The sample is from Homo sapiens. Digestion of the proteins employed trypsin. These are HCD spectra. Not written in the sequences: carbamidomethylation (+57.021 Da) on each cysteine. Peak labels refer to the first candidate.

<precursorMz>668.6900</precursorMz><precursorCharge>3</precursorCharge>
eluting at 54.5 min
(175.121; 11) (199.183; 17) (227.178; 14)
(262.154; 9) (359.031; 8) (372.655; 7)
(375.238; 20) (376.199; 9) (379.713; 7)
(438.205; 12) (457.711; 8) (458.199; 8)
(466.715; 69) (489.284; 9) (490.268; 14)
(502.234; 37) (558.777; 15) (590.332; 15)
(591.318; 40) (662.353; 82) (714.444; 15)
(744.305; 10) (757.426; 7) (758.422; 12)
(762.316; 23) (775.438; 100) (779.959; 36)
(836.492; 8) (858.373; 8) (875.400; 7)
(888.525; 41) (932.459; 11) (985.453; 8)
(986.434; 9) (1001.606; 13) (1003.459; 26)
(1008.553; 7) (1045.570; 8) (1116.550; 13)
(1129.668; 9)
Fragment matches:
m/z 175.121: y(1) +R
m/z 262.154: y(2) +S
m/z 375.238: y(3) +I
m/z 490.268: y(4) +D
m/z 591.318: y(5) +T
m/z 662.353: y(6) +A
m/z 775.438: y(7) +L
m/z 888.525: y(8) +I
m/z 1001.606: y(9) +L
m/z 1129.668: y(11) +GA
m/z 762.316: b(6)
m/z 875.400: b(7) +I
m/z 1003.459: b(9) +GA
m/z 1116.550: b(10) +L
m/z 757.426: y(7)-H2O
m/z 379.713: y(7)-NH3^2
m/z 744.305: b(6)-H2O
m/z 858.373: b(7)-NH3
m/z 985.453: b(9)-H2O
m/z 986.434: b(9)-NH3
m/z 199.183: internal LI-CO
m/z 227.178: internal LI
Likeliest peptide: QQM(+15.99)ETQIGALILATDISR
Chance of being right: 99%
Modifications: oxidation on M3 | Chemical formula: C84H146N24O30S | Monoisotopic mass: 2003.0357 Da | Precursor error: +6.2 ppm | Protein: High affinity 3',5'-cyclic-AMP phosphodiesterase 7A (PDE7A, Q13946) | Residues: 308-325 | Precursor neutral mass: 2003.048 Da